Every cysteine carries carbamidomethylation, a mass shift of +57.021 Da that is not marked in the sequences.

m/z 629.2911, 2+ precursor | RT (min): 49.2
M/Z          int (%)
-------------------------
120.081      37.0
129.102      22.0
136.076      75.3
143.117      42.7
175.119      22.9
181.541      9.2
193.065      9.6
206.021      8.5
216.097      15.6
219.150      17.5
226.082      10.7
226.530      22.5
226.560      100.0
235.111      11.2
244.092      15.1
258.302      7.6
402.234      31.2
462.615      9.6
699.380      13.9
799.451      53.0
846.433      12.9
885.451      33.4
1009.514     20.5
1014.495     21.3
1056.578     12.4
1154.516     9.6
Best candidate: NEEGEFTYLR - very likely, 90%
Modified residues: none
Formula: C55H80N14O20
Precursor error: +0.3 ppm
Intensity explained: 38%
Bonds covered: 4 of 9
Neutral mass: 1256.568 Da
Order taken from the database: N1-E2, G4-E5, F6-L9
Peaks accounted for: 120.081 imm. F, 136.076 imm. Y, 175.119 y1+, 216.097 a2+, 226.082 b2-H2O+, 244.092 b2+, 699.380 y5+, 885.451 y7+, 1014.495 y8+

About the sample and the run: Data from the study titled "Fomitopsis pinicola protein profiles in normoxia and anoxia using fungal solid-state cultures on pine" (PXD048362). This one is from Fomitopsis pinicola. Enzymatic digestion was performed using trypsin. Spectrometer: Orbitrap Exploris 480.